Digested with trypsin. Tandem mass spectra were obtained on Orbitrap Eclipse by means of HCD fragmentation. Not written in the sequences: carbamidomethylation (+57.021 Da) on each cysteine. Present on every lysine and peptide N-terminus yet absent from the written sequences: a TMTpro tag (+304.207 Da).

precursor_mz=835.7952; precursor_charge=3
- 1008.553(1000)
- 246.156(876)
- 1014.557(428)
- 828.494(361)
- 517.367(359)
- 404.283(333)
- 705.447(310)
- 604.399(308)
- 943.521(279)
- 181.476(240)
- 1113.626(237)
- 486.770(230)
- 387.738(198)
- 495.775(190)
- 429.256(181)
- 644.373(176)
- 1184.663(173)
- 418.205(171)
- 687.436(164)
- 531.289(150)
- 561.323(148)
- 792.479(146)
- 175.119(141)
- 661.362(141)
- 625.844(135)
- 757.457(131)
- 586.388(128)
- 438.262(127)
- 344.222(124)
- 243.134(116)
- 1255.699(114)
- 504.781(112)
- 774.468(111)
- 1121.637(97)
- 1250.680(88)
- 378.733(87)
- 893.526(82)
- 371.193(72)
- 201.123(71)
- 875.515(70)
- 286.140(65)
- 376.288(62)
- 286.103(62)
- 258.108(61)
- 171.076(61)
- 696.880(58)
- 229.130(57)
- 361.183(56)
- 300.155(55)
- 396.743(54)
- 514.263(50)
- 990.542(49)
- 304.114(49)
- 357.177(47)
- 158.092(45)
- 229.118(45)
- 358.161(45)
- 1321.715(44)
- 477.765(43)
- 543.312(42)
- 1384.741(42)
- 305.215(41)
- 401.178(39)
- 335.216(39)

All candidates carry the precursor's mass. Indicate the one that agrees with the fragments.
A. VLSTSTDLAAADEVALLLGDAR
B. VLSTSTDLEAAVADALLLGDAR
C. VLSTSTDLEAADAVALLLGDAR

B fits best.

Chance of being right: 99%
Assignments: 158.092 (y_1-NH3); 175.119 (y_1); 201.123 (int. LS); 229.118 (int. DL); 229.130 (y_2-NH3); 243.134 (int. LE); 246.156 (y_2); 258.108 (int. ADA); 286.103 (int. STD-H2O); 286.140 (int. VAD); 300.155 (int. DAL); 304.114 (int. STD); 305.215 (whole tag); 357.177 (int. AVAD); 358.161 (int. DLE); 361.183 (y_3); 371.193 (int. EAAV); 376.288 (a_1); 401.178 (y_4-NH3); 404.283 (b_1); 418.205 (y_4); 514.263 (y_5-NH3); 517.367 (b_2); 531.289 (y_5); 586.388 (b_3-H2O); 604.399 (b_3); 644.373 (y_6); 687.436 (b_4-H2O); 705.447 (b_4); 757.457 (y_7); 774.468 (b_5-H2O); 792.479 (b_5); 828.494 (y_8); 875.515 (b_6-H2O); 893.526 (b_6); 943.521 (y_9); 990.542 (b_7-H2O); 1008.553 (b_7); 1014.557 (y_10); 1113.626 (y_11); 1121.637 (b_8); 1184.663 (y_12); 1250.680 (b_9); 1255.699 (y_13); 1321.715 (b_10); 1384.741 (y_14)